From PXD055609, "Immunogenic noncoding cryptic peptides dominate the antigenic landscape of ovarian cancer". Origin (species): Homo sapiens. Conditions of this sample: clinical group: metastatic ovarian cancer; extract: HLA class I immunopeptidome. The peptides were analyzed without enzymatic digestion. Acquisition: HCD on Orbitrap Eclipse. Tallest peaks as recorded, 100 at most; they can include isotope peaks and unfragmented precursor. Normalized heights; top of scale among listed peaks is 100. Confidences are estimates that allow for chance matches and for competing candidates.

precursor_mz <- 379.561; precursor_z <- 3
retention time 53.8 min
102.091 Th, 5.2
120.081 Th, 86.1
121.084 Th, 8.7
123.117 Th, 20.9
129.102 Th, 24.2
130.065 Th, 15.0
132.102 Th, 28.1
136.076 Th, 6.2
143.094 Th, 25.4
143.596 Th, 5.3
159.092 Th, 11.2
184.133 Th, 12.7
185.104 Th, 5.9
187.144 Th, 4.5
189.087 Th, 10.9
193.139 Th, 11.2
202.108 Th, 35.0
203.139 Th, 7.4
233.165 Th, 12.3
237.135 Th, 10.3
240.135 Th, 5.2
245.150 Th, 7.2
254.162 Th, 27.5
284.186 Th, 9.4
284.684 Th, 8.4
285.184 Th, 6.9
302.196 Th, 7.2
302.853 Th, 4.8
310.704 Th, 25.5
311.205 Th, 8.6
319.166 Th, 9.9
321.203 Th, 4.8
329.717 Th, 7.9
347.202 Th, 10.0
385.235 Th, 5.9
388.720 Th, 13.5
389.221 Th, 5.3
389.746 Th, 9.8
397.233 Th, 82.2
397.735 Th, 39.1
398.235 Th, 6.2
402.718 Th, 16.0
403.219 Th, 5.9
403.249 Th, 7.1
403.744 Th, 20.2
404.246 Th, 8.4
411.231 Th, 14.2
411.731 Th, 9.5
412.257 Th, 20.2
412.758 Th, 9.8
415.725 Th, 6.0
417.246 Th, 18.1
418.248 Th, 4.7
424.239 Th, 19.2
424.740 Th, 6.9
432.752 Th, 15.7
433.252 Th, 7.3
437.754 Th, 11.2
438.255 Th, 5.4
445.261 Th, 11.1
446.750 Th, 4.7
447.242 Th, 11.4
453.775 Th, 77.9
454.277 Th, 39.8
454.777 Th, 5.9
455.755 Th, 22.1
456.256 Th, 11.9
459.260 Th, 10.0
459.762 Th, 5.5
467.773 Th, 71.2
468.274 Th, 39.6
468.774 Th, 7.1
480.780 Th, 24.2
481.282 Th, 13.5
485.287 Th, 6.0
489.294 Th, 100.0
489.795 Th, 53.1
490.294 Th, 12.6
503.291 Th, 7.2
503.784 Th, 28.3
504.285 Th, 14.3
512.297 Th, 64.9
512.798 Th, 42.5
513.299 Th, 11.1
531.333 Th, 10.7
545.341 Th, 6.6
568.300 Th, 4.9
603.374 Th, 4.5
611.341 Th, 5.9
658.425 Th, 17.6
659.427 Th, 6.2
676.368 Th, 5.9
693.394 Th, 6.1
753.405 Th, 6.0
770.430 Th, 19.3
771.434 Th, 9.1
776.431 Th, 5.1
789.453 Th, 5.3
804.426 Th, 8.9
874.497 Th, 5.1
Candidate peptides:
* LPRPRWQAL: 0.99
Mods: none; Formula: C53H85N17O11; Theoretical neutral mass: 1135.6614 Da; Explained intensity: 28%; Protein: DDB1- and CUL4-associated factor 8 (DCAF8, Q5TAQ9); Observed mass: 1135.661 Da
Peak identities: 132.10 -> y1; 159.09 -> immonium W; 203.14 -> y2; 310.70 -> b5^2; 311.21 -> b5^2+i; 403.74 -> b6^2; 404.25 -> b6^2+i; 459.26 -> b7-17^2; 459.76 -> b7-17^2+i; 467.77 -> b7^2; 468.27 -> b7^2+i; 468.77 -> b7^2+2i; 503.29 -> b8^2; 503.78 -> y8-17^2; 504.29 -> y8-17^2+i; 512.30 -> y8^2; 512.80 -> y8^2+i; 513.30 -> y8^2+2i; 568.30 -> internal PRWQ; 603.37 -> b5-17; 693.39 -> internal PRPRW; 753.41 -> y6-17; 770.43 -> y6; 771.43 -> y6+i; 789.45 -> b6-17